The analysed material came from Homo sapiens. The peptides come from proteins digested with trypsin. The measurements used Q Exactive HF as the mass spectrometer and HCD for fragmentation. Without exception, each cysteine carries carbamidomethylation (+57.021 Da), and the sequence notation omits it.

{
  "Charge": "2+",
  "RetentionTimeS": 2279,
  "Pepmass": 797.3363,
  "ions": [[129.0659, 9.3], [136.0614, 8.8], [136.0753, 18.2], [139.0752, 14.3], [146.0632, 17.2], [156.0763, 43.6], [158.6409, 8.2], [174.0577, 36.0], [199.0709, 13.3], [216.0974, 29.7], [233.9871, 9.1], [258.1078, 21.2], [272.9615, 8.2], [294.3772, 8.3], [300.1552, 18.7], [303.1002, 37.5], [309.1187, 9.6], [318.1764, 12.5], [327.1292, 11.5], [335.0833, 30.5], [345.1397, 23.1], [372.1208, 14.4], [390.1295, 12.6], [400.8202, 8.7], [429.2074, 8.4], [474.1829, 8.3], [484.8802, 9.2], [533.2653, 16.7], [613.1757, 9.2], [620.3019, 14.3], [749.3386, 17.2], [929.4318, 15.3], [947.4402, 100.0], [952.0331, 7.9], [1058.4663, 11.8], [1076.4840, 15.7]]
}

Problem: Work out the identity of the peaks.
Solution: 318.18 [y3], 533.27 [y5], 620.30 [y6], 749.34 [y7], 947.44 [y9], 1076.48 [y10], 174.06 [b1], 303.10 [b2], 390.13 [b3], 429.21 [y4-NH3], 929.43 [y9-H2O], 1058.47 [y10-H2O], 372.12 [b3-H2O], 146.06 [a1], 216.10 [int SQ], 258.11 [int QE], 327.13 [int ESQ-H2O], 345.14 [int ESQ], 474.18 [int ESQE]

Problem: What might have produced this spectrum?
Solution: [+42.0106]-MESQEPTESSQNGK
Confidence: 0.99

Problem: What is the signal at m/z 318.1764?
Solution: For m/z 318.1764, the assignment is y3: the last 3 residues (NGK), charge 1+.